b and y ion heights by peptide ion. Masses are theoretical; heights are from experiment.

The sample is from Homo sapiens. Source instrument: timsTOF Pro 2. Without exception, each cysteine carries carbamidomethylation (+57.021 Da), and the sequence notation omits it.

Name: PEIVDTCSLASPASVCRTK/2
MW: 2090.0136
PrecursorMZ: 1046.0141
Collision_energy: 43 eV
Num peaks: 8
439.255 999 b4
815.360 660 b7
918.483 367 y8
1015.477 678 b9
1076.552 330 y10
1173.546 697 b11
1189.636 82 y11
1537.746 578 y14

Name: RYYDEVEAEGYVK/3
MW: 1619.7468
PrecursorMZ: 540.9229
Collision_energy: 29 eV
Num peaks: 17
246.181 712 y2
320.172 903 b2
398.198 413 y7++
409.245 879 y3
413.690 490 b6++
466.266 724 y4
483.235 748 b3
569.767 144 y10++
595.309 520 y5
598.262 748 b4
666.346 951 y6
727.305 676 b5
795.388 718 y7
826.373 999 b6
894.457 682 y8
955.416 479 b7
1026.453 305 b8

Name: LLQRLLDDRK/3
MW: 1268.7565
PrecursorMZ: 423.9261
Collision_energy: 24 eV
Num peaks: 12
355.234 153 b3
418.241 197 y3
426.769 114 b7++
511.335 183 b4
522.301 452 y8++
533.268 138 y4
562.333 104 b9++
578.844 999 y9++
624.419 93 b5
646.352 121 y5
759.436 84 y6
852.530 128 b7

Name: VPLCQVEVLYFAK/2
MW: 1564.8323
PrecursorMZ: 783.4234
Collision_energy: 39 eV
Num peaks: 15
365.218 931 y3
470.243 386 b4
528.282 647 y4
598.302 999 b5
641.366 397 y5
697.370 624 b6
740.434 329 y6
826.413 999 b7
869.477 693 y7
925.481 954 b8
968.545 238 y8
1038.565 125 b9
1201.629 556 b10
1256.634 238 y10
1369.718 647 y11

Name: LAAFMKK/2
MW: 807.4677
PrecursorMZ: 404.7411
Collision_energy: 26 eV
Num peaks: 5
275.208 999 y2
406.248 988 y3
553.317 366 y4
624.354 955 y5
695.391 749 y6

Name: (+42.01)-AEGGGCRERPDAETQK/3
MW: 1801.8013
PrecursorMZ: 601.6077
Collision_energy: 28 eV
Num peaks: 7
300.119 760 b3
576.299 702 y5
615.315 543 y10++
714.302 999 b13++
730.294 702 b7
780.863 695 y14++
828.855 688 b15++